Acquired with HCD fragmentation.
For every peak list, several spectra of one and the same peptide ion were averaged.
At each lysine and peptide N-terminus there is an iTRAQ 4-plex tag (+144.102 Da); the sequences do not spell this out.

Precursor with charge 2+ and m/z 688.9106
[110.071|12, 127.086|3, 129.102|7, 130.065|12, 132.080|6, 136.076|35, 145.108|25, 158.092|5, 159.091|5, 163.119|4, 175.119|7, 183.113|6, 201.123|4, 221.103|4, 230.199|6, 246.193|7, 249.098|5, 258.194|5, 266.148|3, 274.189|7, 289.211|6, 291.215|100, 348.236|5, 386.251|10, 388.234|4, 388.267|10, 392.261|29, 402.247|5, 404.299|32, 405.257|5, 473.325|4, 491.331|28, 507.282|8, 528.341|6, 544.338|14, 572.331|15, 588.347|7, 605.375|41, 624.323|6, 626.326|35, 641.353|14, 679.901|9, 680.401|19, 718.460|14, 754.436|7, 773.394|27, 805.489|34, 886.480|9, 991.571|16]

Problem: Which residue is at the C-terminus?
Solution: K (lysine).

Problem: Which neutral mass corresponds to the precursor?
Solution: It is 1375.807 Da, since (m/z − 1.00728) × 2 gives that value.

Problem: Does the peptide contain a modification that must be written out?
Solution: No, none to report.

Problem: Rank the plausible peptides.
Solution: LQWSINSLK (almost certain)

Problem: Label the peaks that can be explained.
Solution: {"tag ion": 145.108, "immonium W": 159.091, "internal SI-H2O": 183.113, "internal SI": 201.123, "a1+": 230.199, "b1+": 258.194, "y1-NH3+": 274.189, "y1+": 291.215, "b2+": 386.251, "y2+": 404.299, "y3-H2O+": 473.325, "y3+": 491.331, "a3+": 544.338, "b3+": 572.331, "y4-NH3+": 588.347, "y4+": 605.375, "b4-H2O+": 641.353, "p-H2O++": 679.901, "p-NH3++": 680.401, "y5+": 718.460, "b5-H2O+": 754.436, "y6+": 805.489, "y7+": 991.571}

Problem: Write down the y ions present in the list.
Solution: y1, y2, y3, y4, y5, y6 and y7.

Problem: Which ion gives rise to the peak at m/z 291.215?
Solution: m/z 291.215 is labelled y1+, which refers to the last residue (K), charge 1+.